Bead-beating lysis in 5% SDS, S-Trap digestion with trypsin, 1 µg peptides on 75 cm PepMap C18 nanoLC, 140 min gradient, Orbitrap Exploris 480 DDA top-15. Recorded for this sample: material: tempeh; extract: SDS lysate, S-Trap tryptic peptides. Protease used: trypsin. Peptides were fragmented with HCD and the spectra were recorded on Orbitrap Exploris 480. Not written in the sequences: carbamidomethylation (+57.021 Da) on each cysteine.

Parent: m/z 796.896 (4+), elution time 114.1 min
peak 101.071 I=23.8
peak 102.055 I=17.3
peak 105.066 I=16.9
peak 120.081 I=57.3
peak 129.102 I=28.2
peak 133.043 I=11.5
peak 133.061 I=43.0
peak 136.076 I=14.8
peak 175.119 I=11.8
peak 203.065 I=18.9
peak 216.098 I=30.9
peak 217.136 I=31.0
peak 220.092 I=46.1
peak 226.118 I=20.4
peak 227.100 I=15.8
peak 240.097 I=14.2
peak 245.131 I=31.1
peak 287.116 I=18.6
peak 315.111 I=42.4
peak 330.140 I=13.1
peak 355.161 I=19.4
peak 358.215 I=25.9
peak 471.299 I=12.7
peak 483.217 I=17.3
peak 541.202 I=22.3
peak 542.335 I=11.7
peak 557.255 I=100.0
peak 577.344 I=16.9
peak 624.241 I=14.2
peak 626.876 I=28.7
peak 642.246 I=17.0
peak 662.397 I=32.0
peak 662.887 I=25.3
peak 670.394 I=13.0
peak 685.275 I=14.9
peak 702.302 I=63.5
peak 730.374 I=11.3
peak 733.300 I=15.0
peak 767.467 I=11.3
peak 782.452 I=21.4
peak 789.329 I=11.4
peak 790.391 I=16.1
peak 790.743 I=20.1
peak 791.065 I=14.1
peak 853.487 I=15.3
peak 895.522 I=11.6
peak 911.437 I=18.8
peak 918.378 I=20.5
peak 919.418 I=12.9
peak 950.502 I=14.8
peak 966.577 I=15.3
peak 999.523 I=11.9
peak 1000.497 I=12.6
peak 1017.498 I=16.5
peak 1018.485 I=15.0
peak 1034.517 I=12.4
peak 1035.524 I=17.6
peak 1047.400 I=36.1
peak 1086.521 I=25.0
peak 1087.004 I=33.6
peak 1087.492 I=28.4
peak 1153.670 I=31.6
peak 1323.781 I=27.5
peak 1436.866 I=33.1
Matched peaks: {"Imm-Q": 101.07, "Imm-E": 102.06, "Imm-F": 120.08, "Imm-C(cam)": 133.04, "y1": 133.06, "y2-17": 203.07, "a2": 217.14, "y2": 220.09, "b2": 245.13, "PGC internal": 315.11, "y3-18": 330.14, "EPQ internal": 355.16, "b3": 358.22, "b4": 471.30, "PQEQ internal": 483.22, "b5": 542.34, "b12(2+)": 577.34, "b13(2+)": 626.88, "b14(2+)": 662.40, "b6": 670.39, "y6-17": 685.28, "y6": 702.30, "PETFEE internal": 733.30, "b16(2+)": 767.47, "b12": 1153.67, "b14": 1323.78, "b15": 1436.87}
Candidate: MIIIAQGKGALGVAIPGCPETFEEPQEQSN
Certainty: 90%
Modifications: only the fixed ones
Chemical formula: C138H222N36O46S2
Theoretical neutral mass: 3183.5580 Da
Share of listed intensity explained: 48%
Cleavages seen: 13 of 29